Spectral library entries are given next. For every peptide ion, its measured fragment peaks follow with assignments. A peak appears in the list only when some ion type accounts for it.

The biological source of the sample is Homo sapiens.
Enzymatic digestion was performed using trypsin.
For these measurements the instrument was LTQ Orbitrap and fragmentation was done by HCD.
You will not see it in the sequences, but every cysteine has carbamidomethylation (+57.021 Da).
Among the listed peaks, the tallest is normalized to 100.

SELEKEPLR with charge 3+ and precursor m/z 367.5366
picco 175.120 int. 49.3 (y1)
picco 189.088 int. 58.1 (a2)
picco 193.133 int. 5.8 (y3^2)
picco 199.073 int. 4.7 (b2-H2O)
picco 215.140 int. 33.0 (internal EL-CO)
picco 217.083 int. 32.6 (b2)
picco 240.136 int. 30.1 (internal EK-H2O)
picco 243.136 int. 10.5 (internal EL)
picco 258.147 int. 5.4 (internal EK)
picco 288.205 int. 14.7 (y2)
picco 313.188 int. 7.8 (y5-NH3^2)
picco 321.702 int. 15.9 (y5^2)
picco 377.218 int. 14.7 (y6-H2O^2)
picco 385.258 int. 100.0 (y3)
picco 442.768 int. 5.1 (y7^2)
picco 496.290 int. 15.4 (y4-H2O)
picco 500.272 int. 6.3 (internal ELEK)
picco 514.301 int. 35.7 (y4)
picco 642.395 int. 49.1 (y5)
picco 753.431 int. 6.0 (y6-H2O)
picco 771.437 int. 28.4 (y6)
Certainty: almost certain

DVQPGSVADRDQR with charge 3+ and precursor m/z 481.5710
picco 175.119 int. 13.5 (y1)
picco 187.108 int. 72.9 (a2)
picco 215.104 int. 13.5 (b2)
picco 286.153 int. 3.9 (y2-NH3)
picco 287.658 int. 6.4 (y4^2)
picco 303.179 int. 71.3 (y2)
picco 380.690 int. 4.9 (y6^2)
picco 430.223 int. 5.0 (y7^2)
picco 502.252 int. 15.4 (y9^2)
picco 542.268 int. 6.1 (y10-NH3^2)
picco 550.778 int. 100.0 (y10^2)
picco 574.312 int. 4.5 (y4)
picco 605.802 int. 6.2 (y11-H2O^2)
picco 606.296 int. 21.5 (y11-NH3^2)
picco 614.806 int. 16.6 (y11^2)
picco 743.347 int. 4.4 (y6-NH3)
Certainty: almost certain

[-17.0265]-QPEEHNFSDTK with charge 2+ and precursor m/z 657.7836
picco 110.071 int. 38.6 (imm(H))
picco 129.102 int. 52.2 (y1-H2O)
picco 130.086 int. 15.7 (y1-NH3)
picco 147.113 int. 58.2 (y1)
picco 230.151 int. 15.4 (y2-H2O)
picco 248.161 int. 100.0 (y2)
picco 450.221 int. 13.3 (y4)
picco 597.287 int. 22.9 (y5)
picco 604.238 int. 34.7 (b5)
picco 711.339 int. 21.9 (y6)
picco 718.284 int. 28.0 (b6)
picco 848.394 int. 26.3 (y7)
picco 865.351 int. 14.5 (b7)
picco 866.358 int. 14.5 (b7 isotope)
picco 1067.410 int. 74.7 (b9)
Certainty: almost certain